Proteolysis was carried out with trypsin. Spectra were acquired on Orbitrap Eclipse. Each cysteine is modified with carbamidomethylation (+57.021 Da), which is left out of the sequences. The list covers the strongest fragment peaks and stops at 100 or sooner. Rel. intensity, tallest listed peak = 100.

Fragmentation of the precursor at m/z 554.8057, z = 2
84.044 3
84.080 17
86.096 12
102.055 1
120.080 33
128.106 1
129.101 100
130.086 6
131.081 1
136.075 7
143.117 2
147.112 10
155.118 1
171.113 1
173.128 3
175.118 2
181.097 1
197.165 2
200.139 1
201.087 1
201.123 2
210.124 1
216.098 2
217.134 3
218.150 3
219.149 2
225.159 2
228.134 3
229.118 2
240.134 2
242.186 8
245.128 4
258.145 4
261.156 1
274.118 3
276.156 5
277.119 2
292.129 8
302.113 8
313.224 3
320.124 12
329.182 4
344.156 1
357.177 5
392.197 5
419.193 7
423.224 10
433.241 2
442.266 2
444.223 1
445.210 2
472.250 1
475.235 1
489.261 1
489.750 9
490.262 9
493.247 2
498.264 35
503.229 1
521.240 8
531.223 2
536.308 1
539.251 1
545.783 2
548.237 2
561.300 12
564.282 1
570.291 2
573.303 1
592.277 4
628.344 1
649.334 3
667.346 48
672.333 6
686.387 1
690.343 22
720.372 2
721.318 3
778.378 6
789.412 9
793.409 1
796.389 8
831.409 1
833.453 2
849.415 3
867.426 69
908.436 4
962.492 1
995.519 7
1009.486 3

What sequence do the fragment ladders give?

In neutral form, the 2+ precursor at m/z 554.8057 has a mass of 1107.597 Da.

y ions read from the C-terminal end; the starting point is water plus a proton (19.018):
y1 147.112: +128.094 = K
y2 276.156: +129.044 = E
y3 423.224: +147.068 = F
y4 570.291: +147.067 = F
y5 667.346: +97.055 = P
y6 796.389: +129.043 = E
y7 867.426: +71.037 = A
y8 995.519: +128.093 = K
Taking the last y ion from MH+ leaves 113.09 = L/I

The b series goes from the N-terminus, and its starting value is a proton (1.007):
b2 242.186: +241.179 = a gap (could be K + L/I, in either order)
b3 313.224: +71.038 = A
b4 442.266: +129.042 = E
b6 686.387: +244.121 = a gap (could be F + P, or L/I + M, in either order)
b7 833.453: +147.066 = F
b8 962.492: +129.039 = E
Mass difference, last b ion to MH+ minus H2O: 128.10 = K

Matched peptide: IKAEPFFEK. Calculated mass: 1107.596 Da. These steps cannot tell L from I.

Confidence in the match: 0.99
Peak identities:
84.044  imm E-H2O
84.080  imm K-NH3
86.096  imm L/I
102.055  imm E
120.080  imm F
129.101  y1-H2O
130.086  y1-NH3
147.112  y1
200.139  internal KA
201.087  internal AE
217.134  internal PF-CO
225.159  b2-NH3
242.186  b2
245.128  internal PF
258.145  y2-H2O
261.156  b5-H2O++
276.156  y2
277.119  internal FE
313.224  b3
329.182  internal KAE
392.197  internal PFF
423.224  y3
442.266  b4
445.210  internal AEPF
489.261  y8-H2O++
489.750  y8-NH3++
498.264  y8++
521.240  internal EPFF
570.291  y4
649.334  y5-H2O
667.346  y5
686.387  b6
778.378  y6-H2O
796.389  y6
833.453  b7
849.415  y7-H2O
867.426  y7
962.492  b8
995.519  y8